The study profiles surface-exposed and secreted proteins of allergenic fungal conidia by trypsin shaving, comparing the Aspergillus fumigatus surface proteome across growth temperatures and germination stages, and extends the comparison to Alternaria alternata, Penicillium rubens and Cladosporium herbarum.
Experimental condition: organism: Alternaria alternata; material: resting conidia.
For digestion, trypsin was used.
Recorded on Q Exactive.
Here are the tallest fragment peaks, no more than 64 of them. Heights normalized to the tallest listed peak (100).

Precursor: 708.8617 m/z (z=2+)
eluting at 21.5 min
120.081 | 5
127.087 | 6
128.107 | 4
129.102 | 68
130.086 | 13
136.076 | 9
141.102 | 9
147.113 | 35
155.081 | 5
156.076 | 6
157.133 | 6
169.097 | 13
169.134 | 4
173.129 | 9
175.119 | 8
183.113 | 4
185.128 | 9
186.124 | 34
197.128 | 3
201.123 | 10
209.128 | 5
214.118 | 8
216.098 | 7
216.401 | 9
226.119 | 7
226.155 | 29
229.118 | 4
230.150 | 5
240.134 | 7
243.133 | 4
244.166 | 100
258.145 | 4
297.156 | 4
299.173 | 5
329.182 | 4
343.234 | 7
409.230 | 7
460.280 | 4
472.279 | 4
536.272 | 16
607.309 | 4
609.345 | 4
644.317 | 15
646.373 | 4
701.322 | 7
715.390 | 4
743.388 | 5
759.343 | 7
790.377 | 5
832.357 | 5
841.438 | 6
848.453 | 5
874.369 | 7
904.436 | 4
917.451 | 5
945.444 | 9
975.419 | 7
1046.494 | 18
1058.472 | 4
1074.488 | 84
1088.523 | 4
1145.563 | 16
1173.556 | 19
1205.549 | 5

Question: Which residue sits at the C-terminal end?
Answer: Lysine (K)

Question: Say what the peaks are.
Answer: 147.113 y1, 244.166 y2, 343.234 y3, 472.279 y4, 201.123 b2, 701.322 b6, 832.357 b7, 945.444 b8, 1074.488 b9, 1173.556 b10, 129.102 y1-18, 130.086 y1-17, 226.155 y2-18, 183.113 b2-18, 173.129 a2, 917.451 a8, 1046.494 a9, 1145.563 a10, 169.134 internal VP-28, 197.128 internal VP, 229.118 internal EV, 243.133 internal LE

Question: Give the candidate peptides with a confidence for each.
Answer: VTDDNRMLEVPK (99%)

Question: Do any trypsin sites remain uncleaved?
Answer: It contains 1, located after R6.

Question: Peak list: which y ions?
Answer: y1, y2, y3 and y4.

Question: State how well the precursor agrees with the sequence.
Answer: m/z (calc) = 708.8612; error = +0.7 ppm.